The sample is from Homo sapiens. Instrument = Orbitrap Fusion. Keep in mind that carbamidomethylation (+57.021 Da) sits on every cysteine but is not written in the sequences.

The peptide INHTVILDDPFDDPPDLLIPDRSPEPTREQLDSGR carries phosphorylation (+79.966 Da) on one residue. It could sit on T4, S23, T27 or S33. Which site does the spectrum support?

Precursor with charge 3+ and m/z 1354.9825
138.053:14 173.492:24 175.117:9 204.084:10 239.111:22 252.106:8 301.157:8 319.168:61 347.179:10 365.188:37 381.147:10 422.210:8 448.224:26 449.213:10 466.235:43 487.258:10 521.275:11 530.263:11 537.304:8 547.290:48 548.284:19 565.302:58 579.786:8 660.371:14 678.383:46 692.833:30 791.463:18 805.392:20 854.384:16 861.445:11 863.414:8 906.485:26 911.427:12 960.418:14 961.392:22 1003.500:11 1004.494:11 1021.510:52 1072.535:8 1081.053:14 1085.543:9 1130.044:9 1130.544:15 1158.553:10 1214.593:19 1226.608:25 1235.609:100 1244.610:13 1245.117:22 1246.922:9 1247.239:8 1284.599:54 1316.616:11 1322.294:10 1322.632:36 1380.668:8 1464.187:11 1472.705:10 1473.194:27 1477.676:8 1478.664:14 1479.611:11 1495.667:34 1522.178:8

It is S23, and not T27, that fits y10^2 at 579.786, y12^2 at 692.833 and y10 at 1158.553. Compatible with y3 at 319.168, y12^2 at 692.833 and y10 at 1158.553: S23. Not compatible: S33. Ion evidence (b5 at 565.302, b9 at 1021.510 and y22^2 at 1284.599) fits S23, not T4. S23 is the site: INHTVILDDPFDDPPDLLIPDRS[Phospho]PEPTREQLDSGR.

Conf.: 0.98
Marked peaks: y1 = 175.12, internal HT = 239.11, internal NH = 252.11, y3-18 = 301.16, y3 = 319.17, b3-18 = 347.18, b3 = 365.19, b4-18 = 448.22, b4-17 = 449.21, b4 = 466.24, a5 = 537.30, b5-17 = 548.28, b5 = 565.30, y10^2 = 579.79, b6-18 = 660.37, b6 = 678.38, y12^2 = 692.83, b7 = 791.46, y14-98^2 = 805.39, y14^2 = 854.38, b8 = 906.49, y16-98^2 = 911.43, y16^2 = 960.42, b9-18 = 1003.50, b9-17 = 1004.49, b9 = 1021.51, b19^2 = 1072.54, y19-98^2 = 1081.05, y19^2 = 1130.04, y19^2 13C = 1130.54, y10 = 1158.55, y22-98^2 = 1235.61, y22^2 = 1284.60, p-98^3 = 1322.29, p-98^3 13C = 1322.63, b12 = 1380.67, y26-98^2 = 1472.71, y26-98^2 13C = 1473.19, b13-18 = 1477.68, b13-17 = 1478.66, b13 = 1495.67